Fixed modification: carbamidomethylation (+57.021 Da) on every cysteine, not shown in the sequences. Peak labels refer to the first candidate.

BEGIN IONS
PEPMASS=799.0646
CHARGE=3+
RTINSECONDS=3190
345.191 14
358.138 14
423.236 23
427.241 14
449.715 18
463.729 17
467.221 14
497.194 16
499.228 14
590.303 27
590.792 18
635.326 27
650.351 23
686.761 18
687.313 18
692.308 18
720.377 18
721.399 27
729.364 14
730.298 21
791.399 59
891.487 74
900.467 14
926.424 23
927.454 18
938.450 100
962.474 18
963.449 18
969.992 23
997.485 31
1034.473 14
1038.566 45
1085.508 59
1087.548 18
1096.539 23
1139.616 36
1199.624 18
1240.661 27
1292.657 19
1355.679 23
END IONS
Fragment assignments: y8 791.399; y9 +F 938.450; y10 +F 1085.508; y12++ +TI 650.351; b7 730.298; b9 +PV 926.424; b9++ 463.729; b10 +A 997.485; b10++ 499.228; b11 +V 1096.539; b14++ +TIF 729.364; b5-CH4SO 423.236; b12-H2O++ 590.303; b12-NH3++ 590.792; b13-H2O 1292.657; b14-H2O++ 720.377; internal-GAND 358.138
Likeliest peptide: KGPGM[Oxidation]ENPVAVTIFFGANDSSLK - high
Modifications: oxidation on M5 | Molecular formula: C106H167N27O34S | Mass error: -7.1 ppm | Share of listed intensity explained: 49% | Backbone bonds with an ion: 7 of 22 | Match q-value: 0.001

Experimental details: Proteins were digested with trypsin.